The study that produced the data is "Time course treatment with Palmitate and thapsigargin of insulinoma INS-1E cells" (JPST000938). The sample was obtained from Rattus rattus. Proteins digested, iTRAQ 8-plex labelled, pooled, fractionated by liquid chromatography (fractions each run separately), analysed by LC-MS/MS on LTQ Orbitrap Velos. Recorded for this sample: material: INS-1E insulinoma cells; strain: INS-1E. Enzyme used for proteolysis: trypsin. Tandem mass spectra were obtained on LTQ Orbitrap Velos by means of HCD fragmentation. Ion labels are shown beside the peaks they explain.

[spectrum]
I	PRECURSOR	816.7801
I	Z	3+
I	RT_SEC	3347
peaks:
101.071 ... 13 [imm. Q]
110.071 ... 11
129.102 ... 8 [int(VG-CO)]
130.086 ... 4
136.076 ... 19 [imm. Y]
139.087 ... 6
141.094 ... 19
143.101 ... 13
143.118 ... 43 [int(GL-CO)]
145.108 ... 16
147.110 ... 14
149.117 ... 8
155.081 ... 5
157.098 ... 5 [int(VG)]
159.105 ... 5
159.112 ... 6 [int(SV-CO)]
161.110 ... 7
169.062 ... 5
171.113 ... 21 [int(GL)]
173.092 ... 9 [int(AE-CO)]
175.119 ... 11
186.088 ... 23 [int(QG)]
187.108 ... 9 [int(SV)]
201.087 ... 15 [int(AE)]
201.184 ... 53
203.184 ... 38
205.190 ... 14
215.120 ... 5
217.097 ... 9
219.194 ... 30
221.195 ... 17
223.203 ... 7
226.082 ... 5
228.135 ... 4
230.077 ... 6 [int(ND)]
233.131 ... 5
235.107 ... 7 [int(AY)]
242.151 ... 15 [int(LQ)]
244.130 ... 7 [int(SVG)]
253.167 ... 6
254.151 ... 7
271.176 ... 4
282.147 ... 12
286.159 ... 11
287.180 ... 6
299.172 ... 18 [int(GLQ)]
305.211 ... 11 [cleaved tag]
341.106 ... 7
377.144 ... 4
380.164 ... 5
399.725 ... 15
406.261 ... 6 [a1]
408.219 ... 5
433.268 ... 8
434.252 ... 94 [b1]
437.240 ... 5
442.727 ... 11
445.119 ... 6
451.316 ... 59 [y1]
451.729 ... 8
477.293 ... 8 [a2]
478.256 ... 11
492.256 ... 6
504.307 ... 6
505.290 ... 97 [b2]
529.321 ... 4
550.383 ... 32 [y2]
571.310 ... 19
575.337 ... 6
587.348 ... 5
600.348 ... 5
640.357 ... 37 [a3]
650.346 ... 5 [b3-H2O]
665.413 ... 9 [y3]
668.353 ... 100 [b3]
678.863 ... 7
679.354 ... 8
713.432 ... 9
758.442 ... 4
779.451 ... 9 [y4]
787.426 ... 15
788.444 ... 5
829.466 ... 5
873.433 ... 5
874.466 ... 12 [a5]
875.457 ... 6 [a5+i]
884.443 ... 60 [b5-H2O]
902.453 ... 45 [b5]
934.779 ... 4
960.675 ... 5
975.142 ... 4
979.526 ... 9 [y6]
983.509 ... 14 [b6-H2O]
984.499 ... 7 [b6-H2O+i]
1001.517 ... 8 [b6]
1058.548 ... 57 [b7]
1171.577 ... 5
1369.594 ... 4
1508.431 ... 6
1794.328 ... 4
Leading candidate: [+304.2054]-EAYFSVGLQGIAENDVK[+304.2054] 99%
Modifications: an iTRAQ 8-plex tag on the N-terminus and an iTRAQ 8-plex tag on K17
Elemental formula: C96[13C]14H174N26[15N]2O34
Precursor error: +1.1 ppm
Intensity explained: 61%
Bonds covered: 11 of 16
From protein: Presequence protease, mitochondrial (Pitrm1, A0A0G2K6D5)
Position in protein: 385-401
Observed mass: 2447.318 Da